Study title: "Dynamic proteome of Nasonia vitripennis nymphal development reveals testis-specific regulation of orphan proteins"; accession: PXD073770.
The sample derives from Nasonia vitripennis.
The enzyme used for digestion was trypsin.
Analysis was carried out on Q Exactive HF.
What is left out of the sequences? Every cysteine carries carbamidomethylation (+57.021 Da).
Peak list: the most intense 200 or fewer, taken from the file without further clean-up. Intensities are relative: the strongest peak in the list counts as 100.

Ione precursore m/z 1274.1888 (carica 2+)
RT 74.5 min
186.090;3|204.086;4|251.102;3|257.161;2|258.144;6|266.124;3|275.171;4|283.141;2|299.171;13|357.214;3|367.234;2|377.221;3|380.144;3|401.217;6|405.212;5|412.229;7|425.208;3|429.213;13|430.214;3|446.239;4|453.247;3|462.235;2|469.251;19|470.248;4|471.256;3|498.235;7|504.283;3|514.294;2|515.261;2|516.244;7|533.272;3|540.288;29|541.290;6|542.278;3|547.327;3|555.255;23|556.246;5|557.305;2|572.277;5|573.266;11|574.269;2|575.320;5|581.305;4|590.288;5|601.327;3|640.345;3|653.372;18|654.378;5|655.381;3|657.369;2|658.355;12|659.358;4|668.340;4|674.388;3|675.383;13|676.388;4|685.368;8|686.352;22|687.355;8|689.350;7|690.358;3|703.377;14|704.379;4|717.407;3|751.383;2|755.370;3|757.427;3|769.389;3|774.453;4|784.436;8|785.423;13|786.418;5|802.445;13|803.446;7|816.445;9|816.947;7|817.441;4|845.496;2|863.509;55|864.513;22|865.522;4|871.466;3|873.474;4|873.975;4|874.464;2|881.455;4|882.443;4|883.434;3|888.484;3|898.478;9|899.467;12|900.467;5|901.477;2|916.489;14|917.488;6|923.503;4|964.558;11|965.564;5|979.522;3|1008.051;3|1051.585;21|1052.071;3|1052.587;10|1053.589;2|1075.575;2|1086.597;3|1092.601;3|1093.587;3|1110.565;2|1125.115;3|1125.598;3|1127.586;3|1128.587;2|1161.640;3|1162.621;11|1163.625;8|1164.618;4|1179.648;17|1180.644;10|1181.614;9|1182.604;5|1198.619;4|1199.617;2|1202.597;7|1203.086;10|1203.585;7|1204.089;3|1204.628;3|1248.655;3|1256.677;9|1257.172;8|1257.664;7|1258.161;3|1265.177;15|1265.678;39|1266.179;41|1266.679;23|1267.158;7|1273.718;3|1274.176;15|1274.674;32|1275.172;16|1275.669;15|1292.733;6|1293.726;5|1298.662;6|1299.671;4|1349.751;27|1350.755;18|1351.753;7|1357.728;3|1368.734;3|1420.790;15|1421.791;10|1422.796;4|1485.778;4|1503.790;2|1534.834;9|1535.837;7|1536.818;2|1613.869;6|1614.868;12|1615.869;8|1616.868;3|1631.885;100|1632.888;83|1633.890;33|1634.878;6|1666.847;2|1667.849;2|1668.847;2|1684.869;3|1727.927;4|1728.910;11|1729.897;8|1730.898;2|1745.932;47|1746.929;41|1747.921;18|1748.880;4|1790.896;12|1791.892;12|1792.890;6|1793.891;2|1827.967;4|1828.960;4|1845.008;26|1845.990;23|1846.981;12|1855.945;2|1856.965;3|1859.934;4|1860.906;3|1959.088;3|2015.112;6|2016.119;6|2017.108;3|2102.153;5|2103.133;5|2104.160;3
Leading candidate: QGLFSGIVNPNAGIQSTPIIAGHQK (prob. 99%)
Molecular formula: C113H183N33O34; Monoisotopic mass: 2546.3605 Da; Precursor mass error: +1.0 ppm; Intensity explained: 71%; Cleavages seen: 21 of 24; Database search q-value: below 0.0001; Precursor neutral mass: 2546.363 Da; Order taken from the database: Q1-G2, P18-I19, Q24-K25
Annotated peaks: b2 at 186.090 | y2-H2O at 257.161 | y2-NH3 at 258.144 | internal HQ at 266.124 | y2 at 275.171 | internal PNA at 283.141 | b3 at 299.171 | internal SGIV at 357.214 | internal GLFS at 405.212 | y3 at 412.229 | b4-NH3 at 429.213 | b4-NH3+i at 430.214 | b4 at 446.239 | internal PNAGI at 453.247 | y4 at 469.251 | b5-H2O at 515.261 | b5-NH3 at 516.244 | b5 at 533.272 | y5 at 540.288 | y5+i at 541.290 | b6-H2O at 572.277 | b6-NH3 at 573.266 | b6-NH3+i at 574.269 | internal PNAGIQ at 581.305 | b6 at 590.288 | y6 at 653.372 | y6+i at 654.378 | y6+2i at 655.381 | y13²⁺ at 675.383 | b7-H2O at 685.368 | b7-NH3 at 686.352 | b7-NH3+i at 687.355 | b7 at 703.377 | b7+i at 704.379 | a8 at 774.453 | b8-H2O at 784.436 | b8-NH3 at 785.423 | b8 at 802.445 | b8+i at 803.446 | y16²⁺ at 816.445 | y16²⁺+i at 816.947 | y8 at 863.509 | y8+i at 864.513 | y8+2i at 865.522 | y17²⁺ at 873.474 | y17²⁺+i at 873.975 | b9-H2O at 898.478 | b9-NH3 at 899.467 | b9-NH3+i at 900.467 | b9-NH3+2i at 901.477 | b9 at 916.489 | b9+i at 917.488 | y9 at 964.558 | y9+i at 965.564 | y20²⁺ at 1008.051 | y10 at 1051.585 | y10+i at 1052.587 | y10+2i at 1053.589 | b11-NH3 at 1110.565 | y22²⁺ at 1125.115 | b11 at 1127.586 | b11+i at 1128.587 | y11-H2O at 1161.640 | y11-NH3 at 1162.621 | y11-NH3+i at 1163.625 | y11-NH3+2i at 1164.618 | y11 at 1179.648 | y11+i at 1180.644 | b12 at 1198.619 | b12+i at 1199.617 | precursor-H2O²⁺ at 1265.177 | precursor-NH3²⁺ at 1265.678 | precursor-NH3²⁺+i at 1266.179 | precursor-NH3²⁺+2i at 1266.679 | y12 at 1292.733 | y12+i at 1293.726 | y13 at 1349.751 | y13+i at 1350.755 | y13+2i at 1351.753 | b14 at 1368.734 | y14 at 1420.790 | y14+i at 1421.791 | y14+2i at 1422.796 | y15 at 1534.834 | y15+i at 1535.837 | y16-H2O at 1613.869 | y16-NH3 at 1614.868 | y16-NH3+i at 1615.869 | y16-NH3+2i at 1616.868 | y16 at 1631.885 | y16+i at 1632.888 | y16+2i at 1633.890 | b17-H2O at 1666.847 | b17-H2O+i at 1667.849 | b17-H2O+2i at 1668.847 | b17 at 1684.869 | y17-H2O at 1727.927 | y17-NH3 at 1728.910 | y17 at 1745.932 | y17+i at 1746.929 | y17+2i at 1747.921 | y18-NH3 at 1827.967 | y18-NH3+i at 1828.960 | y18 at 1845.008 | y20 at 2015.112 | y20+i at 2016.119 | y20+2i at 2017.108 | y21 at 2102.153